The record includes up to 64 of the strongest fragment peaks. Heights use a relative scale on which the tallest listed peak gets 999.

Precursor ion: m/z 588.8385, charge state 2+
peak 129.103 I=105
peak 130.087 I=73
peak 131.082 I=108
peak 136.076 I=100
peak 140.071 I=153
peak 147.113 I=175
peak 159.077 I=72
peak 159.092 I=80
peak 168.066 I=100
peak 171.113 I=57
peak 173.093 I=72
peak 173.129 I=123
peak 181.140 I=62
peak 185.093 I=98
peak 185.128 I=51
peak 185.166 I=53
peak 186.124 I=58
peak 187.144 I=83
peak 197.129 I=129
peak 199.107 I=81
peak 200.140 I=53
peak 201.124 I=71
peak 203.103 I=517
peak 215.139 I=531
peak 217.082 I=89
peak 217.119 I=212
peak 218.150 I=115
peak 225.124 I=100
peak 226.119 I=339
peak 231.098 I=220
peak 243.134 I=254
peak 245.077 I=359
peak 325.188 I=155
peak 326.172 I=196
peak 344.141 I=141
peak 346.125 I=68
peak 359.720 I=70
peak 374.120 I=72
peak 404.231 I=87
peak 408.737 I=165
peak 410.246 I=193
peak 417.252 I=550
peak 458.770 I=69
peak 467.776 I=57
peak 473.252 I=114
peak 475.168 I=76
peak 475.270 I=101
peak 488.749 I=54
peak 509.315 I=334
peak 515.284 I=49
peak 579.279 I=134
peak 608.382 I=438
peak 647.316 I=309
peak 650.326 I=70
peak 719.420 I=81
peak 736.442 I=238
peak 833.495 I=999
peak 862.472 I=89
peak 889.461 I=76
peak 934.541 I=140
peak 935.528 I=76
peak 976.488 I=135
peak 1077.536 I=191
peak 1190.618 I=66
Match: ELTPQVVSAAR[+6.0201]
ID confidence: 99%
Mods: a heavy SILAC label on R11; Share of listed intensity explained: 51%; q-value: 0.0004; Protein match: Vinculin (VCL, P18206); Residues whose order the peaks leave open: E1-L2, S8-A10
Ion assignments:
peak 129.103 I=105 ?
peak 130.087 I=73 ?
peak 131.082 I=108 int(SA-CO)
peak 136.076 I=100 ?
peak 140.071 I=153 ?
peak 147.113 I=175 ?
peak 159.077 I=72 int(SA)
peak 159.092 I=80 ?
peak 168.066 I=100 ?
peak 171.113 I=57 int(TP-CO)
peak 173.093 I=72 ?
peak 173.129 I=123 ?
peak 181.140 I=62 y1
peak 185.093 I=98 ?
peak 185.128 I=51 ?
peak 185.166 I=53 ?
peak 186.124 I=58 ?
peak 187.144 I=83 ?
peak 197.129 I=129 ?
peak 199.107 I=81 int(TP)
peak 200.140 I=53 ?
peak 201.124 I=71 ?
peak 203.103 I=517 ?
peak 215.139 I=531 a2
peak 217.082 I=89 ?
peak 217.119 I=212 ?
peak 218.150 I=115 ?
peak 225.124 I=100 b2-H2O
peak 226.119 I=339 int(PQ)
peak 231.098 I=220 ?
peak 243.134 I=254 b2
peak 245.077 I=359 ?
peak 325.188 I=155 int(PQV)
peak 326.172 I=196 b3-H2O
peak 344.141 I=141 ?
peak 346.125 I=68 ?
peak 359.720 I=70 y7-H2O²⁺
peak 374.120 I=72 ?
peak 404.231 I=87 ?
peak 408.737 I=165 y8-NH3²⁺
peak 410.246 I=193 y4
peak 417.252 I=550 y8²⁺
peak 458.770 I=69 y9-H2O²⁺
peak 467.776 I=57 y9²⁺
peak 473.252 I=114 ?
peak 475.168 I=76 ?
peak 475.270 I=101 ?
peak 488.749 I=54 ?
peak 509.315 I=334 y5
peak 515.284 I=49 ?
peak 579.279 I=134 ?
peak 608.382 I=438 y6
peak 647.316 I=309 ?
peak 650.326 I=70 ?
peak 719.420 I=81 y7-NH3
peak 736.442 I=238 y7
peak 833.495 I=999 y8
peak 862.472 I=89 ?
peak 889.461 I=76 ?
peak 934.541 I=140 y9
peak 935.528 I=76 ?
peak 976.488 I=135 ?
peak 1077.536 I=191 ?
peak 1190.618 I=66 ?

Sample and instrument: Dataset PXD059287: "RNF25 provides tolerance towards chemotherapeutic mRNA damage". Organism of origin: Homo sapiens. Sample conditions: strain: HAP1; material: cells; dose: 5 µM; time: 4 hours; extract: diGly (ubiquitin remnant) peptide enrichment. The protein sample was treated with trypsin for digestion. For these measurements the instrument was Q Exactive Plus and fragmentation was done by HCD.